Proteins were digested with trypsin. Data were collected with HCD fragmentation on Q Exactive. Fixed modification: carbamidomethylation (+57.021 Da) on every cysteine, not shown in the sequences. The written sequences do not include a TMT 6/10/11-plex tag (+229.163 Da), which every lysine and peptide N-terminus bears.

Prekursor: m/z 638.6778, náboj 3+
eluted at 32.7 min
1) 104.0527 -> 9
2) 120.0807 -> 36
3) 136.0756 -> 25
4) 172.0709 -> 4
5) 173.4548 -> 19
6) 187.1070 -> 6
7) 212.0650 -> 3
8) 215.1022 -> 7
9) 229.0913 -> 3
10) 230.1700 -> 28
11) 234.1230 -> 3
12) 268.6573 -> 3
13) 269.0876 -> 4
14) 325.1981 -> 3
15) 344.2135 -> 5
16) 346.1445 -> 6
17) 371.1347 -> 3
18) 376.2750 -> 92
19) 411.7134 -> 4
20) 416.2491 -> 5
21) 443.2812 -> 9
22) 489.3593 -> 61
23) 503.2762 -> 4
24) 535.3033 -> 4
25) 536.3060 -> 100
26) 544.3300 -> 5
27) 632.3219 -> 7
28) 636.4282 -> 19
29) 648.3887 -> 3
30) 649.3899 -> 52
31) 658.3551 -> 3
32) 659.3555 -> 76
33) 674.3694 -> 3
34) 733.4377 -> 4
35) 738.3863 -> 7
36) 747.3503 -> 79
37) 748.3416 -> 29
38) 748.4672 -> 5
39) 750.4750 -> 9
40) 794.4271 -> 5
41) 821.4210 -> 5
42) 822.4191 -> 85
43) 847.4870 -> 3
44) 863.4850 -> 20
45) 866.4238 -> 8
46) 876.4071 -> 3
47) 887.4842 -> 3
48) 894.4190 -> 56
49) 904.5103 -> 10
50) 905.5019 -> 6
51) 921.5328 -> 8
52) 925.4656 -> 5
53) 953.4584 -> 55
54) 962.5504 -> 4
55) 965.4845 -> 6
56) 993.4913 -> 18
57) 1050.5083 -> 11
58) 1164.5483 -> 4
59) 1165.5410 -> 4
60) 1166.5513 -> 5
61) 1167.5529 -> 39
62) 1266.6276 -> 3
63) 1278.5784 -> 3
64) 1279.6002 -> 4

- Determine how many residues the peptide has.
  The peptide has 12 residues.

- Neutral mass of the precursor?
  Multiplying (m/z − 1.00728) by 3 gives a neutral mass of 1913.012 Da.

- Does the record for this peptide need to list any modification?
  The answer is no.

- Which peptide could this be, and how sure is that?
    WSEDFVGNNFIK (99%)

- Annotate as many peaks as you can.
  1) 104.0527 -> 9 [none]
2) 120.0807 -> 36 [imm F]
3) 136.0756 -> 25 [none]
4) 172.0709 -> 4 [none]
5) 173.4548 -> 19 [none]
6) 187.1070 -> 6 [none]
7) 212.0650 -> 3 [none]
8) 215.1022 -> 7 [none]
9) 229.0913 -> 3 [none]
10) 230.1700 -> 28 [intact tag]
11) 234.1230 -> 3 [none]
12) 268.6573 -> 3 [none]
13) 269.0876 -> 4 [none]
14) 325.1981 -> 3 [none]
15) 344.2135 -> 5 [none]
16) 346.1445 -> 6 [none]
17) 371.1347 -> 3 [none]
18) 376.2750 -> 92 [y1]
19) 411.7134 -> 4 [none]
20) 416.2491 -> 5 [b1]
21) 443.2812 -> 9 [none]
22) 489.3593 -> 61 [y2]
23) 503.2762 -> 4 [b2]
24) 535.3033 -> 4 [none]
25) 536.3060 -> 100 [none]
26) 544.3300 -> 5 [none]
27) 632.3219 -> 7 [b3]
28) 636.4282 -> 19 [y3]
29) 648.3887 -> 3 [none]
30) 649.3899 -> 52 [none]
31) 658.3551 -> 3 [none]
32) 659.3555 -> 76 [none]
33) 674.3694 -> 3 [none]
34) 733.4377 -> 4 [y4-17]
35) 738.3863 -> 7 [none]
36) 747.3503 -> 79 [b4]
37) 748.3416 -> 29 [none]
38) 748.4672 -> 5 [none]
39) 750.4750 -> 9 [y4]
40) 794.4271 -> 5 [none]
41) 821.4210 -> 5 [none]
42) 822.4191 -> 85 [none]
43) 847.4870 -> 3 [y5-17]
44) 863.4850 -> 20 [none]
45) 866.4238 -> 8 [a5]
46) 876.4071 -> 3 [b5-18]
47) 887.4842 -> 3 [none]
48) 894.4190 -> 56 [b5]
49) 904.5103 -> 10 [y6-17]
50) 905.5019 -> 6 [none]
51) 921.5328 -> 8 [y6]
52) 925.4656 -> 5 [none]
53) 953.4584 -> 55 [none]
54) 962.5504 -> 4 [none]
55) 965.4845 -> 6 [none]
56) 993.4913 -> 18 [b6]
57) 1050.5083 -> 11 [b7]
58) 1164.5483 -> 4 [b8]
59) 1165.5410 -> 4 [none]
60) 1166.5513 -> 5 [none]
61) 1167.5529 -> 39 [none]
62) 1266.6276 -> 3 [none]
63) 1278.5784 -> 3 [none]
64) 1279.6002 -> 4 [none]

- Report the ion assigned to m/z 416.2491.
  Peak at m/z 416.2491, assigned b1: the first residue (W), charge 1+.